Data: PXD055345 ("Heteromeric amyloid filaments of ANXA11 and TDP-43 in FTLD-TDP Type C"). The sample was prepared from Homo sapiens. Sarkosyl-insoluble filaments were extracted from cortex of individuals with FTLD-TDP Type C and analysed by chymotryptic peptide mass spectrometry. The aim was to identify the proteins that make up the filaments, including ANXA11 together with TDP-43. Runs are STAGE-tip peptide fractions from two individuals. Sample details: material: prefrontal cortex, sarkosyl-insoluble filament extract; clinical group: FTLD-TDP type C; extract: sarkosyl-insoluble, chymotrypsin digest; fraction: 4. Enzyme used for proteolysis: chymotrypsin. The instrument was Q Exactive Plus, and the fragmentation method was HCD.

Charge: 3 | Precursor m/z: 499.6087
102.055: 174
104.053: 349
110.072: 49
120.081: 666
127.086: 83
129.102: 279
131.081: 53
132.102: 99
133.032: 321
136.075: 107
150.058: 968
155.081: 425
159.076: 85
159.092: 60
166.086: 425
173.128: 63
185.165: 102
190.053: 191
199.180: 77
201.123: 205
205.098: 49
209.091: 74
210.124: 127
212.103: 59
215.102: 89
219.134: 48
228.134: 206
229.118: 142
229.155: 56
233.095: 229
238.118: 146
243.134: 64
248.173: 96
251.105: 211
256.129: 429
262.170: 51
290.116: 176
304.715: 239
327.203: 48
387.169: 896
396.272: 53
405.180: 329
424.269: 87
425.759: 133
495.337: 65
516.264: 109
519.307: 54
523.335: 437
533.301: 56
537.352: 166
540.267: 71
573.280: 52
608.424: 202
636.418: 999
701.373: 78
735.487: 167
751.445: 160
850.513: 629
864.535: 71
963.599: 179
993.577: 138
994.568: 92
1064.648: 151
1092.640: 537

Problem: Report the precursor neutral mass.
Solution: Applying (m/z − 1.00728) × 3 yields 1495.804 Da.

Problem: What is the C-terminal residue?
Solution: Methionine, written M.

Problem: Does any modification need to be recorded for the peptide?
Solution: No modification to report.

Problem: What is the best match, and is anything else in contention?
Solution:
1) VPRAVLVDLEPGTM (secure, 99%)

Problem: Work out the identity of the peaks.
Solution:
- b6, 636.42
- y1, 150.06
- y4-H2O, 387.17
- b8, 850.51
- b10, 1092.64
- b5, 523.34
- internal PGT, 256.13
- internal PG, 155.08
- M immonium, 104.05
- y4, 405.18
- y2-H2O, 233.10
- y2, 251.11
- internal DL-CO, 201.12
- a6, 608.42
- b9, 963.60
- y3-H2O, 290.12
- E immonium, 102.06
- b7, 735.49
- internal PRAVL, 537.35
- a10, 1064.65
- internal PGT-H2O, 238.12
- internal DL, 229.12
- b8++, 425.76
- internal VD, 215.10
- b4, 424.27
- internal GT, 159.08
- internal PG-CO, 127.09
- a5, 495.34
- internal LE, 243.13
- internal GT-CO, 131.08
- a4, 396.27
- b5++, 262.17

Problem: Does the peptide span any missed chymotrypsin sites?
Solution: 2; cleavage was missed after L6 and L9.

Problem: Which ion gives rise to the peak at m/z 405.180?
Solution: m/z 405.180 is identified as y4, representing the last 4 residues (PGTM), charge 1+.

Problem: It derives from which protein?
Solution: Tubulin beta-4A chain (TUBB4A, P04350), residues 60 to 73 (shared; other genes: 4).

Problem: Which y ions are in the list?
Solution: y1, y2 and y4.